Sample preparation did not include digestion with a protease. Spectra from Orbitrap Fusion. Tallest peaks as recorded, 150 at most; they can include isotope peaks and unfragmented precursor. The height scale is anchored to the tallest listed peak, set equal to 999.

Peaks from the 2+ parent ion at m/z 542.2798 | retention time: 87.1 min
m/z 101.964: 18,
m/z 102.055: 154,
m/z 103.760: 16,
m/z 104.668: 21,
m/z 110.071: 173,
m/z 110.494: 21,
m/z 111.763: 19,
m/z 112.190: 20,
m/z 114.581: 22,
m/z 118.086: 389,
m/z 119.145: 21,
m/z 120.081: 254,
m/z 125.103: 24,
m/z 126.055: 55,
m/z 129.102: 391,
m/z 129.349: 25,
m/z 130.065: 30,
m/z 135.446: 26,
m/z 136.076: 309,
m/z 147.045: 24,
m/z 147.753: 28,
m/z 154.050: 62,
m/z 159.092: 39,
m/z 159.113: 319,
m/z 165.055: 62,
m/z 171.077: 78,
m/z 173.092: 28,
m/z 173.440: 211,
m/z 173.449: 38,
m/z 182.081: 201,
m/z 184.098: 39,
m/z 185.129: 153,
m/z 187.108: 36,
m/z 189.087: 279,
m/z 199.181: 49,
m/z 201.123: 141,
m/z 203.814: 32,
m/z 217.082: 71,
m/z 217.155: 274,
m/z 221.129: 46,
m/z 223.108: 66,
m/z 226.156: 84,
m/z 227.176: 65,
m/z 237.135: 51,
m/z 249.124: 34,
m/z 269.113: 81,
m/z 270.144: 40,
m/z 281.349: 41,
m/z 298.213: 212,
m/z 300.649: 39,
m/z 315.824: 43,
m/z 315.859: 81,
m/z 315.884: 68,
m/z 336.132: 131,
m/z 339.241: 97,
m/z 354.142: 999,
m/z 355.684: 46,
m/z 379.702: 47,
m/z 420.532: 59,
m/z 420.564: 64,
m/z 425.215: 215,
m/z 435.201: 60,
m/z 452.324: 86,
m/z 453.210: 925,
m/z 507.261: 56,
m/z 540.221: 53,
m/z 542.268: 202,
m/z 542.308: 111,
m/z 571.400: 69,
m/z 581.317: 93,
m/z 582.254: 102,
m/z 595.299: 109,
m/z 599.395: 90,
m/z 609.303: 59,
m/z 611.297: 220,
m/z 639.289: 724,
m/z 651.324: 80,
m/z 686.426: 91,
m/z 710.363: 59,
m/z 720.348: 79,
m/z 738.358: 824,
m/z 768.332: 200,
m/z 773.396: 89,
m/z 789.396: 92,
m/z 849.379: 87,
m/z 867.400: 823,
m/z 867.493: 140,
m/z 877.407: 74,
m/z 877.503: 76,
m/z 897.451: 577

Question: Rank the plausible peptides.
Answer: {"SEHVWVEVV": "99%"}

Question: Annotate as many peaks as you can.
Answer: imm. E (102.055), imm. H (110.071), y1 (118.086), imm. W (159.092), a2 (189.087), b2 (217.082), y2 (217.155), internal HV (237.135), b3-H2O (336.132), b3 (354.142), a4 (425.215), b4-H2O (435.201), b4 (453.210), a5 (611.297), b5 (639.289), a6 (710.363), b6-H2O (720.348), b6 (738.358), b7 (867.400)

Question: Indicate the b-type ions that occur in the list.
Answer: b2, b3, b4, b5, b6 and b7.